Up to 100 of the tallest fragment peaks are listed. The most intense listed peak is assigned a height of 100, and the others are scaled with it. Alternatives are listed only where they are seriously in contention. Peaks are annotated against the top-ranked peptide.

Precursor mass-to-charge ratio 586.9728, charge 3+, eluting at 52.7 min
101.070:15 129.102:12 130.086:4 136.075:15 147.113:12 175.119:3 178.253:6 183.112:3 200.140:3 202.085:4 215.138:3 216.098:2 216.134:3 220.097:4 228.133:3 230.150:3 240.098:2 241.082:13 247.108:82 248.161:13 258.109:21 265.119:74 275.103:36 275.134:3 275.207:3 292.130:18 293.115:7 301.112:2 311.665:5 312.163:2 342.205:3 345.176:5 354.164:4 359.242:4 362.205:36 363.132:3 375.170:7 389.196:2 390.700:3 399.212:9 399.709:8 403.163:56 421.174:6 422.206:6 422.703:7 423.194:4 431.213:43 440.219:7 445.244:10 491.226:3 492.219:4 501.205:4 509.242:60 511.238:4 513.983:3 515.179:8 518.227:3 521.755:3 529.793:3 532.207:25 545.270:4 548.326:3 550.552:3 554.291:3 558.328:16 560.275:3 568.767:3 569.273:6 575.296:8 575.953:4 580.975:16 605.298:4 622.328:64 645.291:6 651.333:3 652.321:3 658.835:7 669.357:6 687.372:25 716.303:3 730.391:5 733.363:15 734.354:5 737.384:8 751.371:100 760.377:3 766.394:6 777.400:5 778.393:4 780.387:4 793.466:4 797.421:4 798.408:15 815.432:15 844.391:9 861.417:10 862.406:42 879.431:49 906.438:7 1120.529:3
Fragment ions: 101.070 [a1] | 129.102 [y1-18] | 130.086 [y1-17] | 147.113 [y1] | 200.140 [a2] | 228.133 [b2] | 275.207 [y2] | 389.196 [y7(2+)] | 548.326 [y5] | 580.975 [precursor-18(3+)] | 658.835 [y12(2+)] | 734.354 [b14-17(2+)] | 737.384 [b7-17] | 760.377 [y7-17] | 766.394 [y14(2+)] | 777.400 [y7] | 906.438 [y8] | 1120.529 [y10]
Best candidate: QVSKPVDVENDAAMKK, fairly high
Mass error: -0.9 ppm
Observed mass: 1757.897 Da
Stretches of unproven order: Q1-V2, S3-K4, P5-V6, D7-V8, N10-D11, A12-M14
Probable second peptide in the scan: EYQELM[Oxidation]NTK, charge 2, m/z 586.27; its peaks: 248.161 [y2] | 293.115 [b2] | 362.205 [y3] | 421.174 [b3] | 509.242 [y4] | 751.371 [y6]

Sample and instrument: Enzymatic digestion was performed using trypsin. Method used for fragmentation: HCD.